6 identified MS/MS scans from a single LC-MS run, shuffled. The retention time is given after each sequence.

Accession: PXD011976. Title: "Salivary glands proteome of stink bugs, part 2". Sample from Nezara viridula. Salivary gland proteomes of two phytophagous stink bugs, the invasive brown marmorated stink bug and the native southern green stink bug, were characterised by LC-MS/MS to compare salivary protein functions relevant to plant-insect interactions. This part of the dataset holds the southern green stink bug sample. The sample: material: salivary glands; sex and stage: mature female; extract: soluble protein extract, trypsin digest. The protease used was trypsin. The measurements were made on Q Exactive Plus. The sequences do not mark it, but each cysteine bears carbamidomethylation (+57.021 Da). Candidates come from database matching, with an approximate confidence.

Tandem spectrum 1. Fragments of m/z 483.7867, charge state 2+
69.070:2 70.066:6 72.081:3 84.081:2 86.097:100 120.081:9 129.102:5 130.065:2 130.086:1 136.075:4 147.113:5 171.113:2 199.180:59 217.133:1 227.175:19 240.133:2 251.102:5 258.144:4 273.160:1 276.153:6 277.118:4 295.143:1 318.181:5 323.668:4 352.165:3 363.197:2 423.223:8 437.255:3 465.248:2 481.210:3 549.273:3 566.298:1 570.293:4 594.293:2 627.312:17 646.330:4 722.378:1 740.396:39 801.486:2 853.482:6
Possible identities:
#1 IIIGFFEK (confidence 99%)
Marked peaks: {"immonium K-17": 84.081, "immonium L/I": 86.097, "immonium F": 120.081, "y1-18": 129.102, "y1-17": 130.086, "y1": 147.113, "IG internal": 171.113, "a2": 199.180, "b2": 227.175, "y2-18": 258.144, "y2": 276.153, "FE internal": 277.118, "FF internal": 295.143, "IGF internal": 318.181, "GFF internal": 352.165, "y3": 423.223, "IGFF internal": 465.248, "GFFE internal": 481.210, "y4": 570.293, "y5": 627.312, "y6": 740.396, "y7": 853.482}
RT: 44.4 min

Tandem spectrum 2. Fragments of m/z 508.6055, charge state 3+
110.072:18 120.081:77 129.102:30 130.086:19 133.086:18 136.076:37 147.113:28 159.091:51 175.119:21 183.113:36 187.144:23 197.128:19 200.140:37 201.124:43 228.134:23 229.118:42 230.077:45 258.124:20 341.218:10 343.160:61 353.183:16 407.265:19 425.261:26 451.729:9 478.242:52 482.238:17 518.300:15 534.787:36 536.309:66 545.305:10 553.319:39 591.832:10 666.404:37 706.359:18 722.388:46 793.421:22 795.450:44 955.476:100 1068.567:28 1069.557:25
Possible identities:
#1 LDNLLCEIQHLR (confidence 99%)
Marked peaks: {"immonium H": 110.072, "y1": 175.119, "NL-28 internal": 200.140, "a2": 201.124, "NL internal": 228.134, "b2": 229.118, "DN internal": 230.077, "NLL internal": 341.218, "b3": 343.160, "y3": 425.261, "y7^2": 478.242, "y8^2": 534.787, "y4": 553.319, "y5": 666.404, "y6": 795.450, "y7": 955.476, "y8": 1068.567}
RT: 46.2 min

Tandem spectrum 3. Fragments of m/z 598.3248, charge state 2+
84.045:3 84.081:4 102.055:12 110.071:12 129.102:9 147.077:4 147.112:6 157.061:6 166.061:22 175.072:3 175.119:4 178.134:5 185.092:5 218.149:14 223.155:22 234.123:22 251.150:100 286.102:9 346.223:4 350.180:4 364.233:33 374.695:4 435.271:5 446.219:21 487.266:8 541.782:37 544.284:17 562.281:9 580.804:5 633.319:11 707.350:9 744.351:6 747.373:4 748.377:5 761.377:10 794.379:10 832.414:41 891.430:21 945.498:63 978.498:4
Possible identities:
#1 LHLAQASQEAK (confidence 99%)
Marked peaks: {"immonium E-18": 84.045, "immonium K-17": 84.081, "immonium E": 102.055, "immonium H": 110.071, "y1-18": 129.102, "y1": 147.112, "y2": 218.149, "a2": 223.155, "b2": 251.150, "b3-18": 346.223, "b3": 364.233, "b4": 435.271, "y10^2": 541.782, "y5": 562.281, "y6": 633.319, "y7-17": 744.351, "y7": 761.377, "y8": 832.414, "y9": 945.498, "b9": 978.498}
RT: 14.2 min

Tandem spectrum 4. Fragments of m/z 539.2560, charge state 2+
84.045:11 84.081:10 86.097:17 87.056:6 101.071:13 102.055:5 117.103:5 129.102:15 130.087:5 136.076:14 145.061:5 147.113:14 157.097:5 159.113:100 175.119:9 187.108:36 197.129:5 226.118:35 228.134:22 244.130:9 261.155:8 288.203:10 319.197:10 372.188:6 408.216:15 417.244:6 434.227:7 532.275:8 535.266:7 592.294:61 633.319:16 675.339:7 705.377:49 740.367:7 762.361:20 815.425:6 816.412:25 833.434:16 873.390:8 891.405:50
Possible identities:
#1 SVEETDELR (confidence 99%)
Marked peaks: {"immonium E-18": 84.045, "immonium L/I": 86.097, "immonium E": 102.055, "a2": 159.113, "y1": 175.119, "b2": 187.108, "y2": 288.203, "y3": 417.244, "y4": 532.275, "y5": 633.319, "y6": 762.361, "y7-18": 873.390, "y7": 891.405}
RT: 16.5 min

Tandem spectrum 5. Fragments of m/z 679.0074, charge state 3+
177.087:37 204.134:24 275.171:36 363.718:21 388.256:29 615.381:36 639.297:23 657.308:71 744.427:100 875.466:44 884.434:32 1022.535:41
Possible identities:
#1 LPESETVQEFMENLLAGK (confidence 99%)
Marked peaks: {"y2": 204.134, "y3": 275.171, "y4": 388.256, "y6": 615.381, "b6-18": 639.297, "b6": 657.308, "y7": 744.427, "y8": 875.466, "b8": 884.434, "y9": 1022.535}
RT: 64.9 min

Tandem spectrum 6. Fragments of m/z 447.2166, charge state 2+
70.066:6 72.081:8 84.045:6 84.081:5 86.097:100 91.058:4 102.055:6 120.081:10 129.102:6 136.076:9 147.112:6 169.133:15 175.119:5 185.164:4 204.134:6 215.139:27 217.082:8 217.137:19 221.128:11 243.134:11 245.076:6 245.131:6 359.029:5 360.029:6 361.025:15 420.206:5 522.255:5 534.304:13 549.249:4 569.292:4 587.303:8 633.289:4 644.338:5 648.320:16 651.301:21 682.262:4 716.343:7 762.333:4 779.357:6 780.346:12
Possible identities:
#1 LEEDM(+15.99)LK (confidence 98%)
Marked peaks: {"immonium E-18": 84.045, "immonium K-17": 84.081, "immonium L/I": 86.097, "immonium E": 102.055, "y1-18": 129.102, "y1": 147.112, "a2": 215.139, "ED-28 internal": 217.082, "b2": 243.134, "ED internal": 245.076, "y4": 522.255, "y5-64": 587.303, "y5-18": 633.289, "y5": 651.301, "y6-64": 716.343, "y6-18": 762.333, "y6": 780.346}
RT: 15.6 min